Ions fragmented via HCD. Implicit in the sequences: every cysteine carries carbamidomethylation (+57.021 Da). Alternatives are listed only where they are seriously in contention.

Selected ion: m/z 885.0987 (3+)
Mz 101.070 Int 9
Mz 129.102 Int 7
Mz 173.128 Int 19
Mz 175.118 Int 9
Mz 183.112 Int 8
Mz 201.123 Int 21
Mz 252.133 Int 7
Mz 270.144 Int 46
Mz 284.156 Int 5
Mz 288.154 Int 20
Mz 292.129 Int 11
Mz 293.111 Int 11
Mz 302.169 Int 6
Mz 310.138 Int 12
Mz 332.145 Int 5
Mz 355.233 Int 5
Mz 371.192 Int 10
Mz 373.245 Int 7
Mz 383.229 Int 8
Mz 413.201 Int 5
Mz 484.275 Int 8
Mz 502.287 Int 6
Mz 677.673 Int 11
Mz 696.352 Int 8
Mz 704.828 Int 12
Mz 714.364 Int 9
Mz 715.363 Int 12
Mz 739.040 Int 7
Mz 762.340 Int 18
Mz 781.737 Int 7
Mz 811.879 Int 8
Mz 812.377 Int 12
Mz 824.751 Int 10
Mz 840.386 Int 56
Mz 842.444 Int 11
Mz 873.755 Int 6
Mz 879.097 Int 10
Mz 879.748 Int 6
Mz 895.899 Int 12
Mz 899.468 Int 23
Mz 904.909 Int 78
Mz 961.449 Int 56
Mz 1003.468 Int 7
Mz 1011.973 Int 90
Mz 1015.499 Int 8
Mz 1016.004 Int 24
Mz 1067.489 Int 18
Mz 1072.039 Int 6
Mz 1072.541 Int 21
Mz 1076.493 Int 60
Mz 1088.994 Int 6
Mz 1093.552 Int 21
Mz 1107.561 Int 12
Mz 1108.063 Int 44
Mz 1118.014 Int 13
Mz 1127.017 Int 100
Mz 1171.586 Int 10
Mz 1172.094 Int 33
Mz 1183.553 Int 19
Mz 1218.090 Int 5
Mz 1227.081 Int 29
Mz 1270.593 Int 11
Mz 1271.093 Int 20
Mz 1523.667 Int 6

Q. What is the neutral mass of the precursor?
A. First m/z − 1.00728, then × 3: 2652.274 Da.

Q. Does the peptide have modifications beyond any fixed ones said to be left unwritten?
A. None.

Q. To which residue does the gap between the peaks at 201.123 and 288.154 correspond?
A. Subtraction gives 87.031, which matches the residue mass of serine (S) (87.032).

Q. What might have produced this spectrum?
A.
  LSSLTETIEGVDAEDGHGPGEQQKR, 90%

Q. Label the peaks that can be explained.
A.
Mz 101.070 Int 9 Q immonium
Mz 129.102 Int 7 n/a
Mz 173.128 Int 19 a2
Mz 175.118 Int 9 y1
Mz 183.112 Int 8 b2-18
Mz 201.123 Int 21 b2
Mz 252.133 Int 7 n/a
Mz 270.144 Int 46 b3-18
Mz 284.156 Int 5 n/a
Mz 288.154 Int 20 b3
Mz 292.129 Int 11 n/a
Mz 293.111 Int 11 n/a
Mz 302.169 Int 6 internal SLT
Mz 310.138 Int 12 n/a
Mz 332.145 Int 5 internal TET
Mz 355.233 Int 5 n/a
Mz 371.192 Int 10 n/a
Mz 373.245 Int 7 n/a
Mz 383.229 Int 8 b4-18
Mz 413.201 Int 5 n/a
Mz 484.275 Int 8 b5-18
Mz 502.287 Int 6 b5
Mz 677.673 Int 11 n/a
Mz 696.352 Int 8 n/a
Mz 704.828 Int 12 y13^2
Mz 714.364 Int 9 b7-18
Mz 715.363 Int 12 n/a
Mz 739.040 Int 7 n/a
Mz 762.340 Int 18 y14^2
Mz 781.737 Int 7 n/a
Mz 811.879 Int 8 y15^2
Mz 812.377 Int 12 y15^2 13C
Mz 824.751 Int 10 n/a
Mz 840.386 Int 56 y16^2
Mz 842.444 Int 11 y7
Mz 873.755 Int 6 n/a
Mz 879.097 Int 10 n/a
Mz 879.748 Int 6 n/a
Mz 895.899 Int 12 y17-18^2
Mz 899.468 Int 23 y8
Mz 904.909 Int 78 y17^2
Mz 961.449 Int 56 y18^2
Mz 1003.468 Int 7 y19-17^2
Mz 1011.973 Int 90 y19^2
Mz 1015.499 Int 8 n/a
Mz 1016.004 Int 24 n/a
Mz 1067.489 Int 18 y20-18^2
Mz 1072.039 Int 6 n/a
Mz 1072.541 Int 21 n/a
Mz 1076.493 Int 60 y20^2
Mz 1088.994 Int 6 n/a
Mz 1093.552 Int 21 y10
Mz 1107.561 Int 12 n/a
Mz 1108.063 Int 44 n/a
Mz 1118.014 Int 13 y21-18^2
Mz 1127.017 Int 100 y21^2
Mz 1171.586 Int 10 n/a
Mz 1172.094 Int 33 n/a
Mz 1183.553 Int 19 y22^2
Mz 1218.090 Int 5 n/a
Mz 1227.081 Int 29 y23^2
Mz 1270.593 Int 11 y24^2
Mz 1271.093 Int 20 y24^2 13C
Mz 1523.667 Int 6 y14

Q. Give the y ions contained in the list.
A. y1, y7, y8, y10, y13, y14, y15, y16, y17, y18, y19, y20, y21, y22, y23 and y24.